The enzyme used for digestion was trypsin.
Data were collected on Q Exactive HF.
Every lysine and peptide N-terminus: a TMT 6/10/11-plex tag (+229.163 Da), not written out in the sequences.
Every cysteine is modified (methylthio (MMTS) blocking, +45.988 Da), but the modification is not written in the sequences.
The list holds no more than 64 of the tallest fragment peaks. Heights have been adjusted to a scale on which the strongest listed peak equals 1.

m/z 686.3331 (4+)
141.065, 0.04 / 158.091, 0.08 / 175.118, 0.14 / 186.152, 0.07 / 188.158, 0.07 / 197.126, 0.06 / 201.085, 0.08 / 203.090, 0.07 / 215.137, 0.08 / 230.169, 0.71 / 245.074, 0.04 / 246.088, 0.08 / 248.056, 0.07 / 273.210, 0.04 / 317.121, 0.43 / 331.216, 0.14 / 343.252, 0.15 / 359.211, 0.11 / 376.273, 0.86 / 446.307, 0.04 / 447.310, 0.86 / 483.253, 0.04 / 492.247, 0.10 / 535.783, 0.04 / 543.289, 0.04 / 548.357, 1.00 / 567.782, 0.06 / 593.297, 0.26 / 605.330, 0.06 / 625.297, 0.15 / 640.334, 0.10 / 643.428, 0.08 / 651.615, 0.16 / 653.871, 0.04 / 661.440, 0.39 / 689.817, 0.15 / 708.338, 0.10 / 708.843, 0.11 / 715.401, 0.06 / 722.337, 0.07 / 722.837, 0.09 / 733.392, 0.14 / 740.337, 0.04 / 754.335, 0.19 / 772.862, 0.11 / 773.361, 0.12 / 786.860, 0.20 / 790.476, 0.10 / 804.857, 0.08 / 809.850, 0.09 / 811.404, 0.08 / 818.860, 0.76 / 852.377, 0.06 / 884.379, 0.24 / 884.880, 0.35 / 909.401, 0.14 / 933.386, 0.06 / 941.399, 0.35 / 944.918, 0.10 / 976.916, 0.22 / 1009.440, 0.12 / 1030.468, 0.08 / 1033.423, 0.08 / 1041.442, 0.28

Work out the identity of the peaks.
376.27 y_1+, 447.31 y_2+, 548.36 y_3+, 661.44 y_4+, 790.48 y_5+, 359.21 b_1+, 567.78 b_7++, 625.30 b_8++, 689.82 b_9++, 754.34 b_10++, 818.86 b_11++, 884.38 b_12++, 941.40 b_13++, 976.92 b_14++, 1041.44 b_15++, 643.43 y_4-H2O+, 809.85 b_11-H2O++, 331.22 a_1+, 197.13 int LT-H2O, 201.09 int AE, 215.14 int LT, 245.07 int ED, 246.09 int MN, 230.17 cleaved tag, 884.88 b_12++ iso1

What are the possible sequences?
EM(+15.99)TERLEDEEEMNAELTAK
Estimated confidence: 99%

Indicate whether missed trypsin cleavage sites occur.
Yes; the enzyme missed 1, after R5.

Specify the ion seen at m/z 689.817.
m/z 689.817 is b_9++: the first 9 residues (EMTERLEDE), charge 2+.